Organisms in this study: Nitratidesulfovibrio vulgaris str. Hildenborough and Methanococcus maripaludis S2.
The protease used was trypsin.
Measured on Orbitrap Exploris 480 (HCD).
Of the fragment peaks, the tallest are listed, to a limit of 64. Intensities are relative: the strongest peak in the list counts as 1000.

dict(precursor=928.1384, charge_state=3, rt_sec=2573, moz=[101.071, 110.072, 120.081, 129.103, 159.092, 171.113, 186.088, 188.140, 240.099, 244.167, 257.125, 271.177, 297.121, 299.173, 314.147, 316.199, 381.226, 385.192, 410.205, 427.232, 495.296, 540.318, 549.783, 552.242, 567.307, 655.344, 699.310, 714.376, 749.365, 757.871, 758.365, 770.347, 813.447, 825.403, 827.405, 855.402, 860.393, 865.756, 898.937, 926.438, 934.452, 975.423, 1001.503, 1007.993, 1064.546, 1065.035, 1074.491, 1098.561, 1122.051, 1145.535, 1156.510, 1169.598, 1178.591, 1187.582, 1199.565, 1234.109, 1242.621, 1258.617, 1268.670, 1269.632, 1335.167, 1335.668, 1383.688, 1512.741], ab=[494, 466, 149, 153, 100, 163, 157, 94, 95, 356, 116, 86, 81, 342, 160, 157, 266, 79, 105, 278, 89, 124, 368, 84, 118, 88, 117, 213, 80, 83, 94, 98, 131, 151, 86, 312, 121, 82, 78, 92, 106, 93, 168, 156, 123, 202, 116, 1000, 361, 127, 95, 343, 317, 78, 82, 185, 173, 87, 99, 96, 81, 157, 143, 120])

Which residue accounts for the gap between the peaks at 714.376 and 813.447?
Gap: 99.071 | Match: valine (V) | Residue mass: 99.068

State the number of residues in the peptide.
24 residues in total.

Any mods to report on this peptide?
None.

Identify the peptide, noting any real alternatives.
LGQQLDLFAFHEDVAPGMVFWHPK - 99%

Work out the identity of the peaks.
101.071 (immonium Q), 110.072 (immonium H), 120.081 (immonium F), 129.103 (y1-H2O+), 159.092 (immonium W), 171.113 (b2+), 186.088 (int. GQ), 244.167 (y2+), 257.125 (int. QQ), 271.177 (a3+), 299.173 (b3+), 314.147 (int. GQQ), 381.226 (y3+), 385.192 (int. PGMV), 410.205 (b4-NH3+), 427.232 (b4+), 540.318 (b5+), 549.783 (y9++), 567.307 (y4+), 655.344 (b6+), 714.376 (y5+), 749.365 (b13-NH3++), 757.871 (b13++), 813.447 (y6+), 825.403 (y14++), 898.937 (y15++), 934.452 (y16++), 1001.503 (y8+), 1007.993 (y17++), 1098.561 (y9+), 1122.051 (y19++), 1169.598 (y10+), 1178.591 (y20++), 1234.109 (y21-NH3++), 1242.621 (y21++), 1268.670 (y11+), 1335.167 (y23++), 1335.668 (y23++ isotope), 1383.688 (y12+), 1512.741 (y13+)

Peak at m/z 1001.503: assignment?
That peak, m/z 1001.503, is y8+: the last 8 residues (GMVFWHPK), charge 1+.

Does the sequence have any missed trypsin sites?
The peptide contains none.

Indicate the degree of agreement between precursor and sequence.
We calculate m/z 928.1319, so the error is +7.1 ppm.

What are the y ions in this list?
y2, y3, y4, y5, y6, y8, y9, y10, y11, y12, y13, y14, y15, y16, y17, y19, y20, y21 and y23.